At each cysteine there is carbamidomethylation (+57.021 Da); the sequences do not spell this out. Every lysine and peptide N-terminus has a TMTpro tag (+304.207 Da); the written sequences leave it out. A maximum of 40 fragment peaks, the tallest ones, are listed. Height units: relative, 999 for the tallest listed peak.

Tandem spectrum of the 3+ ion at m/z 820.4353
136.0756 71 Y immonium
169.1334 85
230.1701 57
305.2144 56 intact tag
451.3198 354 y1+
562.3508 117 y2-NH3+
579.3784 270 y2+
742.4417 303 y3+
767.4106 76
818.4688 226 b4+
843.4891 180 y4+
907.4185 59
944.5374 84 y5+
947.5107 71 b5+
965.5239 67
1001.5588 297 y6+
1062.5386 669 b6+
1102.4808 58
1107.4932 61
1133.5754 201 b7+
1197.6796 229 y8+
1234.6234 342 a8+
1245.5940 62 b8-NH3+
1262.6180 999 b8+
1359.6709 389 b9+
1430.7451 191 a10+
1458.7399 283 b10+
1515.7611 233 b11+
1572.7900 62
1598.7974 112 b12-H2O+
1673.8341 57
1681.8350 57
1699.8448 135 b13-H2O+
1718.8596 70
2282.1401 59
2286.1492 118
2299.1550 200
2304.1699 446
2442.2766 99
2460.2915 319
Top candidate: LREDEN(deam)AEPVGTTYQK
Estimated confidence: 0.99
Molecular formula: C94[13C]14H173N23[15N]4O37; Calculated mass: 2458.2837 Da; Backbone bonds with an ion: 12 of 15; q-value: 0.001; Protein: Drebrin (Dbn1, Q07266); Location: 150-165; Protein's organism: Rattus norvegicus; Measured neutral mass: 2458.284 Da; Stretches of unproven order: L1-D4

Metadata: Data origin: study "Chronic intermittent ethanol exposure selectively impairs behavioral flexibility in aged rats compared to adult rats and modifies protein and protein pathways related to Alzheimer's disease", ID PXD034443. The sample comes from Rattus norvegicus. Sample conditions: material: hippocampus; time: young adult (8 weeks old at start); tmt mix: ethanol gavage and water gavage rats; fraction: 15. Protein cleavage by trypsin. Acquired on Q Exactive HF.